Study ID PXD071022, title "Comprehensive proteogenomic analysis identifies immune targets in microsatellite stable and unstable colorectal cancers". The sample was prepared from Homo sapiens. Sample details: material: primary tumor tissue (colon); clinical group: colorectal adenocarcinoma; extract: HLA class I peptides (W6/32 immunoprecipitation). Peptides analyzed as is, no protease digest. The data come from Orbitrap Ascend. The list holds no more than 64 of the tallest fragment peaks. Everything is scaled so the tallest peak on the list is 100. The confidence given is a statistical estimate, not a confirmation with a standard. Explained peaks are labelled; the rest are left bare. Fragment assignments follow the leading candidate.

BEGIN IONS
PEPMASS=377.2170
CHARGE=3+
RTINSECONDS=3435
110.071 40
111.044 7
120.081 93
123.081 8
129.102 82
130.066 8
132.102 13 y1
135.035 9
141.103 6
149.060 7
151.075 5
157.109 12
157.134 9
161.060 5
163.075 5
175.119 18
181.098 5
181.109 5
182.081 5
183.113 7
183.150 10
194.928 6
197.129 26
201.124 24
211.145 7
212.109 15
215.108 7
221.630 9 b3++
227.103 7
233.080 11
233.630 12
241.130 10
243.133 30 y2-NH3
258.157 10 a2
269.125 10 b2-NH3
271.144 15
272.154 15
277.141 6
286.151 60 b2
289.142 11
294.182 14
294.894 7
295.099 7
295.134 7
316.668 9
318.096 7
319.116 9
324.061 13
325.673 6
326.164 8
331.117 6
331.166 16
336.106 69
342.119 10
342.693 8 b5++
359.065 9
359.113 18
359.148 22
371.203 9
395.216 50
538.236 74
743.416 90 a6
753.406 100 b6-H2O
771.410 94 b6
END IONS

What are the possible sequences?
RERELSVQL
Chance of being right: 98%

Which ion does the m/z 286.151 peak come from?
Peak at m/z 286.151, assigned b2: the first 2 residues (RE), charge 1+.